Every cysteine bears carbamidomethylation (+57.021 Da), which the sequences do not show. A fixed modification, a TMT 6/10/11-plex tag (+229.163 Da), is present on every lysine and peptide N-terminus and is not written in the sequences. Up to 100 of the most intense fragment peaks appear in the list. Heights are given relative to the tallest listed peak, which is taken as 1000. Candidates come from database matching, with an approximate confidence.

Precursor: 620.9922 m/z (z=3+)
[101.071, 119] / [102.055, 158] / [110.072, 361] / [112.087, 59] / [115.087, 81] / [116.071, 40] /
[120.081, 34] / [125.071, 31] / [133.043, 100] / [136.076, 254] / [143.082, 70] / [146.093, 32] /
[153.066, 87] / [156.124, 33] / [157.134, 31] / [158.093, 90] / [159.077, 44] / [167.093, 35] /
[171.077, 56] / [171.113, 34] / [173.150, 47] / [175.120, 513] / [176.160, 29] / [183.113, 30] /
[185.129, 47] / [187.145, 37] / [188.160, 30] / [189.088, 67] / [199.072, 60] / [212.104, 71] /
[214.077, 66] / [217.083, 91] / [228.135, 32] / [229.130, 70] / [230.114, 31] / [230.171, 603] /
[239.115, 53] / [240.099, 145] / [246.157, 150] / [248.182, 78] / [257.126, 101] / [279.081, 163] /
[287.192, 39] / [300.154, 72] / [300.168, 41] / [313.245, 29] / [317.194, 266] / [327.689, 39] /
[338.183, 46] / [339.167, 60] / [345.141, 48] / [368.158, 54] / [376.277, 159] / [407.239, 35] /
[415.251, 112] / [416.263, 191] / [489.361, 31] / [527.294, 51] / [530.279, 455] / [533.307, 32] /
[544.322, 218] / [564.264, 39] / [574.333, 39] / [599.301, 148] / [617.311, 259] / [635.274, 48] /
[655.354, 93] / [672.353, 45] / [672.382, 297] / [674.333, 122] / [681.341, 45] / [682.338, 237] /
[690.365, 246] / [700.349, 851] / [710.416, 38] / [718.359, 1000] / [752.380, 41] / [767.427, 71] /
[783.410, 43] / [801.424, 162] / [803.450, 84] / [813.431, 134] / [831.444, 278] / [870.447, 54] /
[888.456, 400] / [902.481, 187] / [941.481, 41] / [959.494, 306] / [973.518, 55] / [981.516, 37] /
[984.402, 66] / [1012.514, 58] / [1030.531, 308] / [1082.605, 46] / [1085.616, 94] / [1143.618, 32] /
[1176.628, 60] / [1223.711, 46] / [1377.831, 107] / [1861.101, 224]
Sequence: GQDSTIAASEQQVAAR
ID confidence: near certain
PTMs: only the fixed ones
Mass error: +0.4 ppm
Share of listed intensity explained: 71%
Cleavages seen: 15 of 15
From protein: Versican core protein (VCAN, P13611)
Protein positions: 3021-3036
Order taken from the database: none
Peak annotations: b5 at 718.359; b5-H2O at 700.349; whole tag at 230.171; y1 at 175.120; b3 at 530.279; y8 at 888.456; y10 at 1030.531; y9 at 959.494; y6 at 672.382; b6 at 831.444; y3 at 317.194; b4 at 617.311; a5 at 690.365; y5 at 544.322; y4 at 416.263; b7 at 902.481; y7 at 801.424; immonium E at 102.055; y2 at 246.157; b4-H2O at 599.301; b6-H2O at 813.431; immonium Q at 101.071; b2 at 415.251; int QQ at 257.126; y6-NH3 at 655.354; int SE at 217.083; y1-NH3 at 158.093; a6 at 803.450; int AA-CO at 115.087; int AAS-H2O at 212.104; int AA at 143.082; y2-NH3 at 229.130; int ST at 189.088; int SE-H2O at 199.072; immonium R-NH3 at 112.087; y10-H2O at 1012.514; int ST-H2O at 171.077; b8 at 973.518; y8-H2O at 870.447; y5-NH3 at 527.294; int SEQ at 345.141; int IA at 185.129; int AS at 159.077; y7-H2O at 783.410; y9-H2O at 941.481; y3-NH3 at 300.168; b1 at 287.192; int VA at 171.113; int QV at 228.135; y11 at 1143.618; int IA-CO at 157.134; int AAS at 230.114

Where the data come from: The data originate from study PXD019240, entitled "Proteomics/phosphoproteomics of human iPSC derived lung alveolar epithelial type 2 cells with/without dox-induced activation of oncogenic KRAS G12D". The sample is from Homo sapiens. Recorded for this sample: strain: iPSC line with NKX2-1 GFP and SFTPC tdTomato reporters; material: iPSC-derived alveolar epithelial type 2 cells; genotype: doxycycline-inducible KRAS G12D in AAVS1; extract: whole proteome; tmt mix: doxycycline vs vehicle. Protease used: trypsin. Instrument for these spectra: Q Exactive HF-X. Multiply charged fragments may be listed at their singly charged m/z, since the data were charge-deconvoluted.